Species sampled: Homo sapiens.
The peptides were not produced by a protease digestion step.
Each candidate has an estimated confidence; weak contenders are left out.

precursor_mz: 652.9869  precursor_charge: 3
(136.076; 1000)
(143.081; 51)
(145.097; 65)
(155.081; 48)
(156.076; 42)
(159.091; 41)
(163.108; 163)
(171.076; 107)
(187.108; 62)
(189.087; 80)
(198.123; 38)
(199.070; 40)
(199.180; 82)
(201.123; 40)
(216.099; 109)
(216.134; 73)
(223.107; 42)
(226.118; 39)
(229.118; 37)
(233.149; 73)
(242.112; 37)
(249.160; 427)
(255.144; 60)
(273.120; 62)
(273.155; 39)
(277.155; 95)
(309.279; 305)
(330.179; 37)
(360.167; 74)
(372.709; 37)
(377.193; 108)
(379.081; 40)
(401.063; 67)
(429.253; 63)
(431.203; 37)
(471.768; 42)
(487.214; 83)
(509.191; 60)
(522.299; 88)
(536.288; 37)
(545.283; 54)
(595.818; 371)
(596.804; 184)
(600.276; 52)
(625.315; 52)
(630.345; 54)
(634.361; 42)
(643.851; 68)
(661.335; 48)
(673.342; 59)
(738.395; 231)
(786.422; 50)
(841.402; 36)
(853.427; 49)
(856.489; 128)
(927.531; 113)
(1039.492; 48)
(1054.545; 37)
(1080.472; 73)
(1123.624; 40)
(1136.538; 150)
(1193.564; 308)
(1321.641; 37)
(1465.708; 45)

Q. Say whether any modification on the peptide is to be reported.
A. None.

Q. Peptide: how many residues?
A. 18 residues.

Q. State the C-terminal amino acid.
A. Leucine or isoleucine [L/I].

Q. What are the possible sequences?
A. {"LYSQGSKGPGEDFRMATL": "confident, 99%"}

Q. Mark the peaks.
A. 233.15: y2, 738.40: y6, 853.43: y7, 1039.49: y9, 1136.54: y10, 1193.56: y11, 1321.64: y12, 661.34: y12^2+, 1465.71: y14, 277.16: b2, 249.16: a2, 255.14: GSK-18 internal, 273.12: SQG internal, 273.16: GSK internal, 330.18: GSKG internal, 136.08: immonium Y

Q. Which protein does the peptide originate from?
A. Prostaglandin-H2 D-isomerase (PTGDS, P41222), residues 131 to 148.